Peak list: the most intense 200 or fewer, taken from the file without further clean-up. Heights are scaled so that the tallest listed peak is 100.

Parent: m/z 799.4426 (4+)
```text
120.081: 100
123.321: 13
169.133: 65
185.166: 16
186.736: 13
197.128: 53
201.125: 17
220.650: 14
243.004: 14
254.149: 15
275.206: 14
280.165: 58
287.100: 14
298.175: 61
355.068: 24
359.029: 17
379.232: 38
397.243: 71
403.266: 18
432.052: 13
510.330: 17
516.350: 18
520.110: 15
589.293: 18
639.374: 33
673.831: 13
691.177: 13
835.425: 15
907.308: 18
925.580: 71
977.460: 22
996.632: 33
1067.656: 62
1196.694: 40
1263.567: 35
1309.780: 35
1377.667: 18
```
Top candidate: IGMTQVFAENGDLIPVTVIEAAPNVVLQKK
Match confidence: good
Modified residues: none
Molecular formula: C144H240N36O43S
Theoretical neutral mass: 3193.7421 Da
Precursor error: -0.2 ppm
Intensity explained: 57%
Bond coverage: 8 of 29
Source protein: Large ribosomal subunit protein uL3 (rplC, P42920)
Protein positions: 10-39
Measured neutral mass: 3193.741 Da
Order not shown by the fragments: I1-D12, L13-V18, P23-V26
Annotated peaks: 120.081 imm(F), 275.206 y2, 280.165 int(PVT-18), 287.100 int(NGD), 298.175 int(PVT), 397.243 int(PVTV), 403.266 y3, 510.330 int(PVTVI), 516.350 y4, 639.374 int(PVTVIE), 925.580 y8, 1067.656 y10, 1196.694 y11, 1263.567 b12, 1309.780 y12

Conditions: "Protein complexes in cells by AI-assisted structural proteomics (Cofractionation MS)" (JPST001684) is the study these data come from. The sample material stems from Bacillus subtilis subsp. subtilis str. 168. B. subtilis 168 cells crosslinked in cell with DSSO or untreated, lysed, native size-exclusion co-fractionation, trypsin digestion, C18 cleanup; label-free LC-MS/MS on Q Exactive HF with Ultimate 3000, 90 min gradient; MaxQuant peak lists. Sample details: strain: 168. Proteolysis was carried out with trypsin.